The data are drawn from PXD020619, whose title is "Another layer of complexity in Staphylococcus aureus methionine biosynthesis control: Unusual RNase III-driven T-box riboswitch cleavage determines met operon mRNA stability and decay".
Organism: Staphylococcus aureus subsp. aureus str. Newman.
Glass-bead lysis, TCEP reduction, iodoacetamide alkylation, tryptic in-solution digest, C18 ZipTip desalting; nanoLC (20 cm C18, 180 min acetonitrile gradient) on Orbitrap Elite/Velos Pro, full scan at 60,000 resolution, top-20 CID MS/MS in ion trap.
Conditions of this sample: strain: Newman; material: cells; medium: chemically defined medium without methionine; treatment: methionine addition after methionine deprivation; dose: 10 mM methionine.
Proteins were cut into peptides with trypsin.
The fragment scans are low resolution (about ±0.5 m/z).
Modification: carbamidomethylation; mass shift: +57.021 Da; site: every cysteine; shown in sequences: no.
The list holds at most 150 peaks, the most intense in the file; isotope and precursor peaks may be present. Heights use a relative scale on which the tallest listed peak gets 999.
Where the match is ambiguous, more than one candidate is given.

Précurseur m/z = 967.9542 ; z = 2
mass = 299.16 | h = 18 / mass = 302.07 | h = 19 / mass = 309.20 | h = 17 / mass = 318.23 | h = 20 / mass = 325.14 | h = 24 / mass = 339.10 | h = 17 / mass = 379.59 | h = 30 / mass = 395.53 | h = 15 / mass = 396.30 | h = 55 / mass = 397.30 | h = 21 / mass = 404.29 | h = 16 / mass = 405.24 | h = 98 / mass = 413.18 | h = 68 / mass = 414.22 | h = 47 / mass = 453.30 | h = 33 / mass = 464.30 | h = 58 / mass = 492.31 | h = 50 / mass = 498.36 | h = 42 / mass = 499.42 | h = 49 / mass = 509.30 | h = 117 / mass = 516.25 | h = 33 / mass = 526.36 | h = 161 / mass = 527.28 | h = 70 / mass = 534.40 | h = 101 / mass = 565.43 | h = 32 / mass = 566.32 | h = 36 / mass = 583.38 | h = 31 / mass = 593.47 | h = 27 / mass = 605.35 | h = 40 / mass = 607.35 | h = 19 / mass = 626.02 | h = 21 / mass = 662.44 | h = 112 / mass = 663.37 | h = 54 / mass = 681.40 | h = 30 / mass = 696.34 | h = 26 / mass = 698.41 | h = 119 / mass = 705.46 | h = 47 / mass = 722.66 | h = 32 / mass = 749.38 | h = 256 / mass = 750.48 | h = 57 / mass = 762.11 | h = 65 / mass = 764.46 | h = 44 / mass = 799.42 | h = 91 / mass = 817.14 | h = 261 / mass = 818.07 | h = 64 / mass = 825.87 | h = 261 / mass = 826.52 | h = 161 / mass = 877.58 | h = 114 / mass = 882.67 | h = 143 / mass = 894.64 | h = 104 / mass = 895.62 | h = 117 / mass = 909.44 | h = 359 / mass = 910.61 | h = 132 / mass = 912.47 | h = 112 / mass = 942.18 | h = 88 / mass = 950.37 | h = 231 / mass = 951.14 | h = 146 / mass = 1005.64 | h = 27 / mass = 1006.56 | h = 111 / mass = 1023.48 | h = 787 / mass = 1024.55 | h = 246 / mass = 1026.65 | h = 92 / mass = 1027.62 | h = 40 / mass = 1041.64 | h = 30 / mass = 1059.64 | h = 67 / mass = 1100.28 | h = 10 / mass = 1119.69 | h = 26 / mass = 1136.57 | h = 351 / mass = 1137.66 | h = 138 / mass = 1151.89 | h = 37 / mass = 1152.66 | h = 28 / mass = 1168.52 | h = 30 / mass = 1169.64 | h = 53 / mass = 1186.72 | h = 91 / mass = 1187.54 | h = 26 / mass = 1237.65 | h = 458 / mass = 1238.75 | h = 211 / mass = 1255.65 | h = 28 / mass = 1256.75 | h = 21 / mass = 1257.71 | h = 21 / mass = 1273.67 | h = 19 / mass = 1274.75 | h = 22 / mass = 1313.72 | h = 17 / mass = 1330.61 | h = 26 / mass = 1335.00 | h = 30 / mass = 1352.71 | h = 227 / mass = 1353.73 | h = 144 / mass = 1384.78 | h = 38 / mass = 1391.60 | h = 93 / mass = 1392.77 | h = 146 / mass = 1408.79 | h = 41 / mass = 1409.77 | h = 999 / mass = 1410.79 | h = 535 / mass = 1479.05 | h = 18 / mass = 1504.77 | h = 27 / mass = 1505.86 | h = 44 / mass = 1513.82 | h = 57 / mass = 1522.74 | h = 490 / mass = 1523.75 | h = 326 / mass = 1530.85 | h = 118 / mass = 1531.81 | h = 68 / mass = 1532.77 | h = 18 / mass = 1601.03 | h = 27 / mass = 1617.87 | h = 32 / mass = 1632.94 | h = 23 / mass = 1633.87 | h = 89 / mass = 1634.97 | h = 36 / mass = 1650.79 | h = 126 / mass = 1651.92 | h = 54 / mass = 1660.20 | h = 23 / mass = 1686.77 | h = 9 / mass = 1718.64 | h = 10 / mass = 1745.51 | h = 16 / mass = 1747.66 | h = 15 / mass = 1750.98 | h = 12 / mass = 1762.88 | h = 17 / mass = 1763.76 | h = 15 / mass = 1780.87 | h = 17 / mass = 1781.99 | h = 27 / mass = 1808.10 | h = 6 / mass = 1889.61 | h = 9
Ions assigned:
- y13, 1409.77
- y9, 1023.48
- y13 13C, 1410.79
- y14, 1522.74
- y11, 1237.65
- y8, 909.44
- y10, 1136.57
- y14 13C, 1523.75
- y15^2, 825.87
- y15-H2O^2, 817.14
- y7, 749.38
- y9 13C, 1024.55
- y12, 1352.71
- y11 13C, 1238.75
- b5, 526.36
- y12 13C, 1353.73
- y16^2, 882.67
- y10 13C, 1137.66
- y8 13C, 910.61
- y15, 1650.79
- b7, 698.41
- b15, 1530.85
- b5-NH3, 509.30
- y6, 662.44
- b9, 912.47
- b9-H2O, 894.64
- y4, 534.40
- y3, 405.24
- y13-H2O, 1391.60
- b10, 1026.65
- b8, 799.42
- b11, 1186.72
- y15-NH3, 1633.87
- b5 13C, 527.28
- b15 13C, 1531.81
- b4, 413.18
- y7 13C, 750.48
- b15-NH3, 1513.82
- b4-NH3, 396.30
- y6 13C, 663.37
- y15 13C, 1651.92
- b11-NH3, 1169.64
- y13^2, 705.46
- a5, 498.36
- b10 13C, 1027.62
- y5, 605.35
- b14-NH3, 1384.78
- b6-NH3, 566.32
- y15-NH3 13C, 1634.97
- y4-H2O, 516.25
- b6-H2O, 565.43
- b16, 1617.87
- b6, 583.38
- b7-NH3, 681.40
- b11-H2O, 1168.52
- b12-H2O, 1255.65
- y14-H2O, 1504.77
- b13, 1330.61
- b11 13C, 1187.54
- y15-H2O, 1632.94
- y2, 318.23
- b12, 1273.67
- b17, 1780.87
Peptide call: NGLQLGDTLNCSGAESYK[Label:13C(6)15N(2)], high, 99%
Formula: C73[13C]6H127N21[15N]2O31S
Share of listed intensity explained: 79%
Bond coverage: 16 of 17
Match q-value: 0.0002
Measured neutral mass: 1933.894 Da
Order not fixed by the main ion series: N1-G2